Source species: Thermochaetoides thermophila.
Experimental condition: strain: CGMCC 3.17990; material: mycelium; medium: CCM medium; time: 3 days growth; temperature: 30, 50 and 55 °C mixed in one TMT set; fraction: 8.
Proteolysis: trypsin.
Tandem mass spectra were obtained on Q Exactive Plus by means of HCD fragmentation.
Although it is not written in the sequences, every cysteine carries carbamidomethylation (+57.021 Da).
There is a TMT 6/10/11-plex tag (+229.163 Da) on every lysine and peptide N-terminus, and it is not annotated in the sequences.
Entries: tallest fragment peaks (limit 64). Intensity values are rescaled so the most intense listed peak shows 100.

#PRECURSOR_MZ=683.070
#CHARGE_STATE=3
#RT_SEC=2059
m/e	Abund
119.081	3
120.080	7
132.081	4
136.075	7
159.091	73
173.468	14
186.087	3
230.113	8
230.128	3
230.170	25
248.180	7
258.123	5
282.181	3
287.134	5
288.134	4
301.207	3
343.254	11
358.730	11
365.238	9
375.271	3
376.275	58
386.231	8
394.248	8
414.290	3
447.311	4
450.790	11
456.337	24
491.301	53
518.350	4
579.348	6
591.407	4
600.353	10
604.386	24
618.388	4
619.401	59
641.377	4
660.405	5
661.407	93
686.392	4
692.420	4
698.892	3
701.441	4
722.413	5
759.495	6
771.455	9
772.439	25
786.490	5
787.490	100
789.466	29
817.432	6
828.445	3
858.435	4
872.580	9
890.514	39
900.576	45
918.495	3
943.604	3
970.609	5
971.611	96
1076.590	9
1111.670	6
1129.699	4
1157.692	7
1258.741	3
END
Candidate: IIYPALAWTQGLDK
Probability correct: 99%
Other contenders: none in contention
Formula: C92[13C]8H157N19[15N]2O24
Monoisotopic mass: 2046.1919 Da
Intensity explained: 83%
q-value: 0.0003
Observed mass: 2046.188 Da
Order not fixed by the main ion series: P4-A5
Matched peaks: {"376.28": "y1", "491.30": "y2", "604.39": "y3", "661.41": "y4", "789.47": "y5", "890.51": "y6", "1076.59": "y7", "343.25": "b1", "456.34": "b2", "619.40": "b3", "787.49": "b5", "900.58": "b6", "971.61": "b7", "1157.69": "b8", "1258.74": "b9", "771.46": "y5-H2O", "772.44": "y5-NH3", "386.23": "y5-H2O++", "591.41": "a3", "759.50": "a5", "872.58": "a6", "1129.70": "a8", "186.09": "QG internal", "230.11": "TQ internal", "230.13": "AW-CO internal", "258.12": "AW internal", "282.18": "PAL internal", "287.13": "TQG internal", "288.13": "WT internal", "136.08": "imm Y", "159.09": "imm W", "230.17": "whole tag"}